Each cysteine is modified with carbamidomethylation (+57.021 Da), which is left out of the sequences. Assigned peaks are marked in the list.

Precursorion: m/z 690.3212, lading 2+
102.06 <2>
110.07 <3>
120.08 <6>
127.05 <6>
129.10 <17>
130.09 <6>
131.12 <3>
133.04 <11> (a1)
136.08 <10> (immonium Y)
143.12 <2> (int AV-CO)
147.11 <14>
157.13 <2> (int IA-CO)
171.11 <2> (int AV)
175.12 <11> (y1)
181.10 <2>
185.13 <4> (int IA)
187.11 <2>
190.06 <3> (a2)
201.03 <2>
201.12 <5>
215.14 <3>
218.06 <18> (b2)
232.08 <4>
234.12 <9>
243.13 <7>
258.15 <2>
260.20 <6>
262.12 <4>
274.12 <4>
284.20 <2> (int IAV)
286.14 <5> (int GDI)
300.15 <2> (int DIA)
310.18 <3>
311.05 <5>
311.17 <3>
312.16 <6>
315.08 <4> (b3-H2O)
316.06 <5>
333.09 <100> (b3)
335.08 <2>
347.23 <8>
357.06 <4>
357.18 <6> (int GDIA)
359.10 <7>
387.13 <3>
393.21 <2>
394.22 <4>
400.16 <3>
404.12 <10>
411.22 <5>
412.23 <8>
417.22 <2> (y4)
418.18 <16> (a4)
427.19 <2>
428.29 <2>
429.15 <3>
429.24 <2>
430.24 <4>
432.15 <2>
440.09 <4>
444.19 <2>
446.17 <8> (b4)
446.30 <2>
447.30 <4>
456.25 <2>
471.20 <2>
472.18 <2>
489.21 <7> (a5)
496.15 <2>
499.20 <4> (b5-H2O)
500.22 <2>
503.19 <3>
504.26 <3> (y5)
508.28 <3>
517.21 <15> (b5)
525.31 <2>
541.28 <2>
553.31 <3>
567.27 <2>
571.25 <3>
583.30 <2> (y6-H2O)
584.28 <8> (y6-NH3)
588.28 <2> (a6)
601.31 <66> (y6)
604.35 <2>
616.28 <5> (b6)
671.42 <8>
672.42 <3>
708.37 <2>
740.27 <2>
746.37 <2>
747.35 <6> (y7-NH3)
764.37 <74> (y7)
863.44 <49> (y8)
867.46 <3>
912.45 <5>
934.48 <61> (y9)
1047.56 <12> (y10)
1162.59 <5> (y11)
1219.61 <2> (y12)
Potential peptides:
* CGDIAVYPSGNAR - 99%
Modifications: only the fixed ones
Formula: C57H90N18O20S
Cleavages seen: 10 of 12

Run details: Origin (species): Homo sapiens. The fragments were produced by HCD.